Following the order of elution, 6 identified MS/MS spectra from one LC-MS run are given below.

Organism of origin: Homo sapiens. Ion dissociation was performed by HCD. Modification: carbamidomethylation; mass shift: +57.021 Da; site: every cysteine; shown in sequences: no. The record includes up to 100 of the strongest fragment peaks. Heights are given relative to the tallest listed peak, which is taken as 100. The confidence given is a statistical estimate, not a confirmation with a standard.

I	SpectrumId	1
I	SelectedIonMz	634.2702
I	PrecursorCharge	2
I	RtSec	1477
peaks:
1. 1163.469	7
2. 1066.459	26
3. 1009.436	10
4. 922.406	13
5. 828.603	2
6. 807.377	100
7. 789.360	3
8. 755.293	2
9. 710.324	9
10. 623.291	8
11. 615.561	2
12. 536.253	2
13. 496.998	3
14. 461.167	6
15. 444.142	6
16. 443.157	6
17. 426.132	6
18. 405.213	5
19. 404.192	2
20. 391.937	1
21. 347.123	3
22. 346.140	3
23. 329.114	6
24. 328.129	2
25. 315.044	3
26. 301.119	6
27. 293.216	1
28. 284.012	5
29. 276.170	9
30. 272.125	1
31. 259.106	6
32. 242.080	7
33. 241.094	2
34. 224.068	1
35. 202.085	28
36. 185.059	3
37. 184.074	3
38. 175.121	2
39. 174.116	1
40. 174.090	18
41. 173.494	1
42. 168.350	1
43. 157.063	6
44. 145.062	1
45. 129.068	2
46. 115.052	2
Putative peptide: NSGSDPSSMETR
Confidence in the match: very strong
Precursor mass error: +8.8 ppm | Share of listed intensity explained: 85%
Fragment annotation:
807.377 y7
202.085 b2
1066.459 y10
174.090 a2
922.406 y8
1009.436 y9
710.324 y6
276.170 y2
623.291 y5
242.080 b3-NH3
444.142 b5-NH3
443.157 b5-H2O
329.114 b4-NH3
461.167 b5
259.106 b3
405.213 y3
347.123 int SGSD
185.059 b2-NH3
346.140 b4
789.360 y7-H2O
184.074 b2-H2O
404.192 y7++
175.121 y1
241.094 b3-H2O
536.253 y4
328.129 b4-H2O
272.125 int PSS
145.062 int SG

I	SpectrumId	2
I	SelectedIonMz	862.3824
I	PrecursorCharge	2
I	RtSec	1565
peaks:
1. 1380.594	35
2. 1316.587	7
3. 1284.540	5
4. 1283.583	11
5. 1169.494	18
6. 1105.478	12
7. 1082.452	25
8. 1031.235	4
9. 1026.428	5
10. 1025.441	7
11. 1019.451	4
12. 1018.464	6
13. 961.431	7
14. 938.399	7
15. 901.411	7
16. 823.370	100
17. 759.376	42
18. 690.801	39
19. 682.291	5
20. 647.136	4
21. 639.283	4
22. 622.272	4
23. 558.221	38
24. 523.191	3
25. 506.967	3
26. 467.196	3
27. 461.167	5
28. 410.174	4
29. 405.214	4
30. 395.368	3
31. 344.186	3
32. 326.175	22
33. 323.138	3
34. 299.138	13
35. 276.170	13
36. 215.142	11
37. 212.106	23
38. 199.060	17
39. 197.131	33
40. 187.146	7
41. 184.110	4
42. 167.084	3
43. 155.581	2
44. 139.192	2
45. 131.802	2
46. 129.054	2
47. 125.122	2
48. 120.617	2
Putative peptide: LTEPNSGSDPSSM[+15.9949]ETR
Confidence in the match: very strong
Precursor mass error: +7.9 ppm | Share of listed intensity explained: 81%
Fragment annotation:
823.370 y7
759.376 y7-CH4SO
690.801 y13++
558.221 int PNSGSD
1380.594 y13
197.131 b2-H2O
1082.452 y10
212.106 int PN
326.175 b3-H2O
1169.494 y11
276.170 y2
299.138 int PNS
215.142 b2
187.146 a2
961.431 y9-CH4SO
938.399 y8
1025.441 y9
901.411 b9
1316.587 y13-CH4SO
682.291 y13-NH3++
184.110 int PN-CO
639.283 y5
405.214 y3
344.186 b3

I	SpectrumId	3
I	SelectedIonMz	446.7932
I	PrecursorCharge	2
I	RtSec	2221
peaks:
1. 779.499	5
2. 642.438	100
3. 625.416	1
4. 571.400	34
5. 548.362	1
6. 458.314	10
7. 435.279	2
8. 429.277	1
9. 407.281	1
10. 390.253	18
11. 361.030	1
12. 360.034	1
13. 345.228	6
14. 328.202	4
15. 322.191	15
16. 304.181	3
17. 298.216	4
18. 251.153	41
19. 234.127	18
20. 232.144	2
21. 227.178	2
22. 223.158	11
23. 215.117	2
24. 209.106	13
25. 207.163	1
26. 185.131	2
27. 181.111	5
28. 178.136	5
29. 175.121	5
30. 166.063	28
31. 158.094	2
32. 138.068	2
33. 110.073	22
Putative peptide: IHALILGR
Confidence in the match: very strong
Precursor mass error: +7.2 ppm | Share of listed intensity explained: 84%
Fragment annotation:
642.438 y6
251.153 b2
571.400 y5
110.073 immonium H
390.253 y7++
322.191 b3
209.106 int HA
223.158 a2
458.314 y4
345.228 y3
779.499 y7
175.121 y1
181.111 int HA-CO
328.202 y3-NH3
298.216 int ALI
304.181 b3-H2O
435.279 b4
158.094 y1-NH3
232.144 y2
215.117 y2-NH3
185.131 int AL
227.178 int LI
625.416 y6-NH3
548.362 b5
407.281 a4

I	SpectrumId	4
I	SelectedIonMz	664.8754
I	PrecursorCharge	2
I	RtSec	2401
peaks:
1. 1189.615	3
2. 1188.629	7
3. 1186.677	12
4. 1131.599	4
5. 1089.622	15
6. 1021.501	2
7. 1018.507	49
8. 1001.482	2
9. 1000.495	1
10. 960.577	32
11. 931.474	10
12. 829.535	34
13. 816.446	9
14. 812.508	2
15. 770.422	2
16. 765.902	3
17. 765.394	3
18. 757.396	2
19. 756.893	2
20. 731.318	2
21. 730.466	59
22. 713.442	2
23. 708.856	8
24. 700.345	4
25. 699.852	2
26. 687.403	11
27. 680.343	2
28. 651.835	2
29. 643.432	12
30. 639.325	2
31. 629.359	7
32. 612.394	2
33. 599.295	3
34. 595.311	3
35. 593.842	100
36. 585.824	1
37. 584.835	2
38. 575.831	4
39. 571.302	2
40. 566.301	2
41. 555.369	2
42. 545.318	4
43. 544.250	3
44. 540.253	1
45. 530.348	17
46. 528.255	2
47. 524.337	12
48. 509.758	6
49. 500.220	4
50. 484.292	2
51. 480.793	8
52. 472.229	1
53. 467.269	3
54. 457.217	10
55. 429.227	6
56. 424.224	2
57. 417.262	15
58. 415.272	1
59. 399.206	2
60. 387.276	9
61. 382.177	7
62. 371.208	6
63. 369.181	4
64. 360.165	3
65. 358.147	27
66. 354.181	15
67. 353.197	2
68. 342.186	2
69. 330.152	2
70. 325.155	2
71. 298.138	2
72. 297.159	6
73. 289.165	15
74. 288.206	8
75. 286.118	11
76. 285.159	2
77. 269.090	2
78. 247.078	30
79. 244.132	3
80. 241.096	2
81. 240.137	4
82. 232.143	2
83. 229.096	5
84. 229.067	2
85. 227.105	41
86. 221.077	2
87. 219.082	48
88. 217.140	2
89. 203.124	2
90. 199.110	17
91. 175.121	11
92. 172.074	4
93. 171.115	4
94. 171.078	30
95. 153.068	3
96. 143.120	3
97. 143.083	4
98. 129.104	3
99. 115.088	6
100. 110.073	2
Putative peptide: AAPEMVSLLKRN
Confidence in the match: very strong
Precursor mass error: +6.0 ppm | Share of listed intensity explained: 53%
Fragment annotation:
593.842 y10++
730.466 y6
227.105 int PE
829.535 y7
960.577 y8
358.147 int PEM
199.110 int PE-CO
530.348 y4
1089.622 y9
289.165 y2
417.262 y3
1186.677 y10
643.432 y5
457.217 int PEMV
480.793 y8++
629.359 y11++
115.088 a2
500.220 b5
143.083 b2
369.181 b4
545.318 y9++
240.137 b3
599.295 b6
544.250 int PEMVS
360.165 int EMV
584.835 y10-H2O++
713.442 y6-NH3
571.302 a6
812.508 y7-NH3
472.229 a5
415.272 y7++

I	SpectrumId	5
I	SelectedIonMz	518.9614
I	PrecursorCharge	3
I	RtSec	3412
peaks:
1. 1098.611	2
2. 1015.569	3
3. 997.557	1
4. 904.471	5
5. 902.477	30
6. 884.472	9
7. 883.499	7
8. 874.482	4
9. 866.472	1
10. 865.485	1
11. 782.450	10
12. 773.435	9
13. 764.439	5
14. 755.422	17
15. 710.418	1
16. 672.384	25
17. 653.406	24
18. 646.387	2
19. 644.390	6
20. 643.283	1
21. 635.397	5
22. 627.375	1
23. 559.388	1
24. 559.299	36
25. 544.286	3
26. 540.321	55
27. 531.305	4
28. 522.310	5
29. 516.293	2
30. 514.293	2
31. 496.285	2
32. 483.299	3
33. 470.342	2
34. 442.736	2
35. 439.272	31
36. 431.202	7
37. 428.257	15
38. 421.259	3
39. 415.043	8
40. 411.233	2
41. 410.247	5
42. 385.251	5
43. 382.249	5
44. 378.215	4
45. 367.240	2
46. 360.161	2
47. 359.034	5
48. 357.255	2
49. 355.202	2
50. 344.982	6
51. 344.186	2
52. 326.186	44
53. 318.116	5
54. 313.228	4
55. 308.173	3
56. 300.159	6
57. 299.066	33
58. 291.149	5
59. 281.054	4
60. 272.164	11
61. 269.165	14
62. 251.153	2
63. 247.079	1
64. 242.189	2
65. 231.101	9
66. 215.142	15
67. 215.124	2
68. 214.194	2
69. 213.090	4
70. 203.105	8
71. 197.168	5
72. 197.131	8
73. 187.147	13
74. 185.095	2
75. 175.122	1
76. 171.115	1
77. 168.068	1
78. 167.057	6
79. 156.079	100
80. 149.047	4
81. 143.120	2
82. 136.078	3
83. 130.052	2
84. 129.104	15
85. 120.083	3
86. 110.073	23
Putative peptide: KLADMLTEITLGLH
Confidence in the match: very strong
Precursor mass error: +8.8 ppm | Share of listed intensity explained: 81%
Fragment annotation:
156.079 y1
540.321 y5
326.186 y3
559.299 b5
439.272 y4
902.477 b8
672.384 b6
653.406 y6
110.073 immonium H
755.422 b7-H2O
428.257 b4
215.142 int LT
269.165 y2
187.147 int LT-CO
272.164 int TLG
782.450 y7
231.101 int TE
773.435 b7
884.472 b8-H2O
203.105 int TE-CO
197.131 int LT-H2O
883.499 y8
431.202 int LADM
300.159 int LAD
644.390 a6
385.251 int ITLG
318.116 int ADM
522.310 y5-H2O
764.439 y7-H2O
635.397 y6-H2O
410.247 b4-H2O
213.090 int TE-H2O
531.305 a5
874.482 a8
313.228 b3
378.215 b7-H2O++
1015.569 b9
421.259 y4-H2O
411.233 b4-NH3
1098.611 b10-H2O
360.161 int DML
242.189 b2
442.736 b8-H2O++
214.194 a2
251.153 y2-H2O
143.120 int LG-CO
344.186 int LTE
865.485 y8-H2O
171.115 int LG
247.079 int DM
997.557 b9-H2O

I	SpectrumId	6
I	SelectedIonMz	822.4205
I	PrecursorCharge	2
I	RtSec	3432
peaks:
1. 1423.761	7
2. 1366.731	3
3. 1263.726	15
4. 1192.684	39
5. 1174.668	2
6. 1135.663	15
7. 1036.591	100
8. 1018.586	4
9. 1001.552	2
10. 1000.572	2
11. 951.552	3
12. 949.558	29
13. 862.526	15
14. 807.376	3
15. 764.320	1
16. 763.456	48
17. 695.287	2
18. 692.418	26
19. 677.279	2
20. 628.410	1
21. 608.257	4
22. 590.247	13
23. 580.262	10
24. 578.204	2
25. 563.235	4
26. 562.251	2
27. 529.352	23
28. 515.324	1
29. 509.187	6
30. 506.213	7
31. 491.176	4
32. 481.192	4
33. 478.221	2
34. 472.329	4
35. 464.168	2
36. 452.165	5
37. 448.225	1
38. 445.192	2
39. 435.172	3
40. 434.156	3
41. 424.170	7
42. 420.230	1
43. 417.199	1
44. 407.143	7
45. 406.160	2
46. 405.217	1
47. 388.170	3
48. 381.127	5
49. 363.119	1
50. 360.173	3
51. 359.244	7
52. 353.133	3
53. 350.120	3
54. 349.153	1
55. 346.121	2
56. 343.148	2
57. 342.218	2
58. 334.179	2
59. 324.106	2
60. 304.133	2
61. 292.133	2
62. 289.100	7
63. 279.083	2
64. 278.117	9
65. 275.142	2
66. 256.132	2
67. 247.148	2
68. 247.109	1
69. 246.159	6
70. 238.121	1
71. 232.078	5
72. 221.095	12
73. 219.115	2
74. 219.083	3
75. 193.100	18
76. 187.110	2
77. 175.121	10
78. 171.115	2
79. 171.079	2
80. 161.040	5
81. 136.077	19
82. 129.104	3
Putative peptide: YGCAGVSSVAYGLLAR
Confidence in the match: very strong
Precursor mass error: +7.7 ppm | Share of listed intensity explained: 83%
Fragment annotation:
1036.591 y10
763.456 y7
1192.684 y12
949.558 y9
692.418 y6
529.352 y5
136.077 immonium Y
193.100 a2
862.526 y8
1135.663 y11
1263.726 y13
590.247 b6-H2O
221.095 b2
580.262 a6
175.121 y1
424.170 a4
359.244 y3
289.100 int GCA
1423.761 y14
246.159 y2
509.187 b5
232.078 int CA
381.127 b3
452.165 b4
491.176 b5-H2O
481.192 a5
608.257 b6
472.329 y4
1018.586 y10-H2O
434.156 b4-H2O
388.170 int CAGV
353.133 a3
677.279 b7-H2O
334.179 int VAY
346.121 int GCAG
292.133 int AYG
695.287 b7
171.115 int VA
342.218 y3-NH3
187.110 int VS
1174.668 y12-H2O
363.119 b3-H2O
405.217 int AYGL
764.320 b8-H2O